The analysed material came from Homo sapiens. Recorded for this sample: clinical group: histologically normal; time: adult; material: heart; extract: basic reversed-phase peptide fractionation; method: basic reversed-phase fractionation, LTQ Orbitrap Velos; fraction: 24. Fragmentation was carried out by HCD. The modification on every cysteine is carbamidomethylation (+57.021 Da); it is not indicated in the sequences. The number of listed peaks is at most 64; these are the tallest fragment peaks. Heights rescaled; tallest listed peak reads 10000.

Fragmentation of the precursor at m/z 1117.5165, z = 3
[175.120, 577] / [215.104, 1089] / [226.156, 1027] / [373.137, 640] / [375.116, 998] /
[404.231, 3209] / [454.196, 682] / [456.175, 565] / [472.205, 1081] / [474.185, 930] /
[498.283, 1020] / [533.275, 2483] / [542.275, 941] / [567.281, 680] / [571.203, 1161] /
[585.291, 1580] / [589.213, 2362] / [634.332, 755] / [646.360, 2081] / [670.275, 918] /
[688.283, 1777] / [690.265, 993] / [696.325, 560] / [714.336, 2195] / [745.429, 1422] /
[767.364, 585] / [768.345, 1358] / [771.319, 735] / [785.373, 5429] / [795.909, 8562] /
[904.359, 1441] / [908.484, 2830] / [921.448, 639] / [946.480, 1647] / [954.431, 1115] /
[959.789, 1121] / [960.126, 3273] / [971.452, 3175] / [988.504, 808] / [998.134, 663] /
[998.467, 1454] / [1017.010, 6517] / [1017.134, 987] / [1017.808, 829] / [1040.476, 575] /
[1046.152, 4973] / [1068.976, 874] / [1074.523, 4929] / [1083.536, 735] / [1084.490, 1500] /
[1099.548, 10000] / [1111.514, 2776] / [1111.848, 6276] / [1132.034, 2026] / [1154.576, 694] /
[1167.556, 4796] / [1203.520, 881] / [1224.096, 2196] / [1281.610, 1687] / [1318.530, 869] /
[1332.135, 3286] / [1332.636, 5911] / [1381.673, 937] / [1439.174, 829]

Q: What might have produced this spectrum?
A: VDSGN(+0.98)DVTDIADDGCPKPPEIAHGYVEHSVR (confidence 99%)

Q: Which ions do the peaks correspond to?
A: 175.120: y1; 215.104: b2; 226.156: PK internal; 375.116: DSGN(+0.98) internal; 456.175: b5-H2O; 474.185: b5; 498.283: y4; 542.275: y9^2; 571.203: b6-H2O; 589.213: b6; 634.332: y11^2; 670.275: b7-H2O; 688.283: b7; 771.319: b8-H2O; 795.909: y14^2; 904.359: b9; 908.484: y16^2; 946.480: y8; 988.504: y17^2; 1017.010: y18^2; 1046.152: y29^3; 1074.523: y19^2; 1083.536: y9; 1084.490: y30^3; 1111.514: p-H2O^3; 1111.848: p-NH3^3; 1132.034: y20^2; 1154.576: y10; 1167.556: y21^2; 1224.096: y22^2; 1281.610: y23^2; 1318.530: b13; 1332.135: y24^2; 1332.636: y24^2+i; 1381.673: y25^2; 1439.174: y26^2